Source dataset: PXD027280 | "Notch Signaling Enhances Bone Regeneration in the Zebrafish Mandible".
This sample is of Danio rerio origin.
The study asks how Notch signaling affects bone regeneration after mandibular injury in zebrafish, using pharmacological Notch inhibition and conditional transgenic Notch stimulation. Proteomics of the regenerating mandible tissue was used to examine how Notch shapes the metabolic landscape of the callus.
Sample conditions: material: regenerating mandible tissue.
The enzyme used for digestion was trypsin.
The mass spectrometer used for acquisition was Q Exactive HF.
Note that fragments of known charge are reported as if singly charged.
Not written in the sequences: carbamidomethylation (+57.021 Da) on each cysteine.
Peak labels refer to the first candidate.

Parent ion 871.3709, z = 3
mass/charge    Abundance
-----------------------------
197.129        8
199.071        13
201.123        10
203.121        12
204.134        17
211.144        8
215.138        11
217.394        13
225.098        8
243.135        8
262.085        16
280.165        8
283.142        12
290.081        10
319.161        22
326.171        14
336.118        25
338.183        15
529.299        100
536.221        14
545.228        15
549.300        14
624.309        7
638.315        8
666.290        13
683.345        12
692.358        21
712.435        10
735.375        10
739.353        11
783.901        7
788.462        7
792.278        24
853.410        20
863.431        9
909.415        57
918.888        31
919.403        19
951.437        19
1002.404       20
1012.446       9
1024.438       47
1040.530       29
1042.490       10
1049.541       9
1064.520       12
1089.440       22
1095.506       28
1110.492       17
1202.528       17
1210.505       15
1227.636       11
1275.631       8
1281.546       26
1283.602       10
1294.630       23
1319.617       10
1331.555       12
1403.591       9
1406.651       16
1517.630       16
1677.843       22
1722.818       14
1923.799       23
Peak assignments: y2 +GK at 204.13, y3 +N[+0.9840] at 319.16, y5 +PL at 529.30, y6 +Y at 692.36, y8 +GC at 909.42, y9 +D at 1024.44, y11 +DA at 1210.51, y12 +A at 1281.55, b2 +CE at 290.08, b6 at 792.28, b8 +PL at 1002.40, b9 +S at 1089.44, b9^2+ at 545.23, b10 +I at 1202.53, b11 +E at 1331.56, b11^2+ at 666.29, b13 +AD at 1517.63, y20-H2O^2+ at 1095.51, b9-H2O^2+ at 536.22, a2 at 262.09, LS internal at 201.12, PL internal at 211.14, IE-CO internal at 215.14, IE internal at 243.14, PLN[+0.9840] internal at 326.17
Ranking:
- CEDCARPLSIEADADGCYPLN[+0.9840]GK	99%
Modifications: deamidation on N21
Molecular formula: C106H166N30O41S3
Error: -3.1 ppm
Cleavages seen: 14 of 22
Protein: Zyxin (zyx, F1QC03)
Neutral mass: 2611.091 Da
Stretches of unproven order: C1-E2, D3-R6, P7-L8, G16-C17, P19-L20, G22-K23